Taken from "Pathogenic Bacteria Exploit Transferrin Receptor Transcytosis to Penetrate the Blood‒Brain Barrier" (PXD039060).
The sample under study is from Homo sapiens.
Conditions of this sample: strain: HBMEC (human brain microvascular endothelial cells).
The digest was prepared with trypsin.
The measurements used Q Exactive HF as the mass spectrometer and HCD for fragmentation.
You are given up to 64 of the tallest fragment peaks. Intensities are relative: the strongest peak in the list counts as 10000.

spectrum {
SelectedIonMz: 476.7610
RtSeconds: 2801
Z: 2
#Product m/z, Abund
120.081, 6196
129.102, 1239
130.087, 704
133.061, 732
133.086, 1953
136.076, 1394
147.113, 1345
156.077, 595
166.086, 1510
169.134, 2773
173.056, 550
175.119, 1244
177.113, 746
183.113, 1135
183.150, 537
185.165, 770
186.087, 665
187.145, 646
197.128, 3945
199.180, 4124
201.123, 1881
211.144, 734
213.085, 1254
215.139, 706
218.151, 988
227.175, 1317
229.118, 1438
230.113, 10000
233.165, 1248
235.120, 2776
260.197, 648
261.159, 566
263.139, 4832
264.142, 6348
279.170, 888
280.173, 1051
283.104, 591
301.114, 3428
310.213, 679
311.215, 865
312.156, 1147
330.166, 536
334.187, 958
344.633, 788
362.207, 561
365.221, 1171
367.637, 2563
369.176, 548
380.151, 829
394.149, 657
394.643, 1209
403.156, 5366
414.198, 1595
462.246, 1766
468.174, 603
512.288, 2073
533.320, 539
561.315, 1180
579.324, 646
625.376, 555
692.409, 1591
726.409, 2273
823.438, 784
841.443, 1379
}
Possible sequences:
1. DGQILPVPN (99%)
Calculated monoisotopic mass: 951.5025 Da
Bond coverage: 5 of 8
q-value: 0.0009
From protein: Protein RCC2 (RCC2, Q9P258)
Position in protein: 321-329
Observed mass: 951.507 Da
Matched peaks:
| m/z | ion |
|---|---|
| 230.11 | y2 |
| 301.11 | b3 |
| 414.20 | b4 |
| 213.09 | y2-NH3 |
| 312.16 | y3-NH3 |
| 133.06 | y1 |
| 283.10 | b3-H2O |
| 173.06 | b2 |